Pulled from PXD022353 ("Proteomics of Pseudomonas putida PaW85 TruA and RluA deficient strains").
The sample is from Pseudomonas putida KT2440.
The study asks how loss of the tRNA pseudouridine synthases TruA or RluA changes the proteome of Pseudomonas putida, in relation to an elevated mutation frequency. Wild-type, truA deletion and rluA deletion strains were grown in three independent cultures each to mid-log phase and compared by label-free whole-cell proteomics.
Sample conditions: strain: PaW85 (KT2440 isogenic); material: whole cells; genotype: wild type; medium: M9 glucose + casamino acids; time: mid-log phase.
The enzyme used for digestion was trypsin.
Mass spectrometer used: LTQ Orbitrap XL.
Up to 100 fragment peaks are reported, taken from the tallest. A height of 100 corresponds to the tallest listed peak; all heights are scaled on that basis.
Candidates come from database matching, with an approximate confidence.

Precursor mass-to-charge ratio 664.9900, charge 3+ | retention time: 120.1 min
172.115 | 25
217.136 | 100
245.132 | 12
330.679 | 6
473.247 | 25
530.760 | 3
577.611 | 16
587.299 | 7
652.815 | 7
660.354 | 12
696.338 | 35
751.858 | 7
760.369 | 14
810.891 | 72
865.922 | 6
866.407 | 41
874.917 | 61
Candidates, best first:
1) MIQTQSMLDVADNSGARR, near certain
Modified residues: none; Molecular formula: C79H137N27O29S2; Monoisotopic mass: 1991.9517 Da; Explained intensity: 89%; Backbone bonds with an ion: 8 of 17; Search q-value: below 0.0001; Protein match: Large ribosomal subunit protein uL14 (rplN, Q88QM5); Protein positions: 1-18; Organism: Pseudomonas putida; Precursor neutral mass: 1991.948 Da
Peak annotations: a2 217.14, b2 245.13, y6++ 330.68, y9++ 473.25, y10++ 530.76, y11++ 587.30, y6 660.35, y13++ 696.34, y14-NH3++ 751.86, y14++ 760.37, y15++ 810.89, y16-H2O++ 865.92, y16-NH3++ 866.41, y16++ 874.92